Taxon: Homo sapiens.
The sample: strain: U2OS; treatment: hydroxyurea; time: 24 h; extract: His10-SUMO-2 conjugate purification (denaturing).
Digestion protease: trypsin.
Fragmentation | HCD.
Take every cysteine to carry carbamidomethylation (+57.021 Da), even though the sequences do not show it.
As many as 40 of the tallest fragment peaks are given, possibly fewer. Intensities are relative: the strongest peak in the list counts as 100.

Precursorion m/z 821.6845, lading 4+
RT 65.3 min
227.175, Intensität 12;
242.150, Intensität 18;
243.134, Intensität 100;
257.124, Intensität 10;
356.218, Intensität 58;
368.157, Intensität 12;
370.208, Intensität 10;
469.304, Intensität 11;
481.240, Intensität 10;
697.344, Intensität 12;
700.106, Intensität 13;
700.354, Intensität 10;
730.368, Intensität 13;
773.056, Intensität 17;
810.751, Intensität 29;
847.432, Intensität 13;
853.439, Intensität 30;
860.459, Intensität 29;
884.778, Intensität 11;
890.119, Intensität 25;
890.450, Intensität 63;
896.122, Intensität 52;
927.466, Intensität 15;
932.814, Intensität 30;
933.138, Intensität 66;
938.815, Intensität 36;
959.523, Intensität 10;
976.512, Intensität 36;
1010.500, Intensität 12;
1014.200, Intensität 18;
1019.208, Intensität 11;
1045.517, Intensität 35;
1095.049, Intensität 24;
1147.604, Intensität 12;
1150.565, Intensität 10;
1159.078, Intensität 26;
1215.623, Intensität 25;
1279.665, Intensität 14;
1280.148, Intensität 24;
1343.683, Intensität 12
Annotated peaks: {"y7": 860.459, "y8 +V": 959.523, "y10 +TS": 1147.604, "y19^2": 1045.517, "y19^3": 697.344, "y20^2 +V": 1095.049, "y20^3": 730.368, "y21^2 +Q": 1159.078, "y21^3": 773.056, "y22^2 +L": 1215.623, "y22^3": 810.751, "y23^2 +Q": 1279.665, "y23^3": 853.439, "y24^2 +Q": 1343.683, "y24^3": 896.122, "y25^3 +Q": 938.815, "y26^3 +L": 976.512, "y27^3 +I": 1014.200, "b2 +LE": 243.134, "b3 +I": 356.218, "b4 +L": 469.304, "y21-17^2": 1150.565, "int. IL": 227.175, "int. LQ": 242.150, "int. QQ": 257.124, "int. LQQ": 370.208}
Peptide: LEILQQQLQVANEARDSAQTSVTQAQREK picked at isotope +1 (prob. 90%)
Modified residues: none; Intensity explained: 68%; Backbone bonds with an ion: 12 of 28; Source protein: Nuclear mitotic apparatus protein 1 (NUMA1, Q14980); Residues: 617-645; Protein's organism: Homo sapiens; Measured neutral mass: 3282.709 Da (M+1 peak); Residues whose order the peaks leave open: L1-E2, A11-Q19, T20-S21, T23-K29